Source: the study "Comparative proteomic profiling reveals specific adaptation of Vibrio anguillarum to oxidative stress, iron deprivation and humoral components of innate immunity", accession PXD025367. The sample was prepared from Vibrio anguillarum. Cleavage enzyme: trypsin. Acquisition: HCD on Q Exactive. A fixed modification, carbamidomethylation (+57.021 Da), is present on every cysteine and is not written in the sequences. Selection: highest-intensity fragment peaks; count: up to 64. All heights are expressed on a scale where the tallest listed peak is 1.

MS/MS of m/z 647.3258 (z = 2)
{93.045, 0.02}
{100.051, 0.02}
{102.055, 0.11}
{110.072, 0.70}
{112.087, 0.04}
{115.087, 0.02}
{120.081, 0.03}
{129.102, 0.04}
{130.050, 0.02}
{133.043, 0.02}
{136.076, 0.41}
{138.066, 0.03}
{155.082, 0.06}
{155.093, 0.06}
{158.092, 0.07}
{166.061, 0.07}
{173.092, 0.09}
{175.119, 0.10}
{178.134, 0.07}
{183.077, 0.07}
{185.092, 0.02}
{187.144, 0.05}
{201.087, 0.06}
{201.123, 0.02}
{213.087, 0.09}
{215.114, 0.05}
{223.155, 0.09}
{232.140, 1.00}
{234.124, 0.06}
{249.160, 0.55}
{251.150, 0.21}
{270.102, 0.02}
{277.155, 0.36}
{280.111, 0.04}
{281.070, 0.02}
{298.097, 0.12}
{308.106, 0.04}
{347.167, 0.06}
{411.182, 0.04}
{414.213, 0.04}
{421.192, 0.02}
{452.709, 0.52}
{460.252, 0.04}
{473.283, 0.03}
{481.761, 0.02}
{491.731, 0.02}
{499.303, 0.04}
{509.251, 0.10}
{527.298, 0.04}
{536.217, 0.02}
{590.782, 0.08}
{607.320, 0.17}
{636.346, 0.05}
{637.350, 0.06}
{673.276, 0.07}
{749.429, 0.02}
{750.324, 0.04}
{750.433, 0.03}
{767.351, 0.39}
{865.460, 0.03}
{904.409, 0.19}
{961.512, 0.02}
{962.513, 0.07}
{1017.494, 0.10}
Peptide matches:
  IYLHCFLDGR (confident, 99%)
Explained peaks:
  175.119 y1
  232.140 y2
  347.167 y3
  460.252 y4
  607.320 y5
  767.351 y6
  904.409 y7
  452.709 y7^2+
  1017.494 y8
  509.251 y8^2+
  590.782 y9^2+
  277.155 b2
  527.298 b4
  158.092 y1-17
  215.114 y2-17
  750.324 y6-17
  249.160 a2
  499.303 a4
  223.155 int LH-28
  251.150 int LH
  270.102 int HC-28
  280.111 int CF-28
  298.097 int HC
  308.106 int CF
  411.182 int LHC
  414.213 int YLH
  421.192 int CFL
  536.217 int CFLD
  110.072 immonium H
  112.087 immonium R-17
  120.081 immonium F
  133.043 immonium C(cam)
  136.076 immonium Y
Looks chimeric with: EAEPDIYNAIR (2+, m/z 645.82): b2 201.087, y4 473.283, y5 636.346, y6 749.429, y8 961.512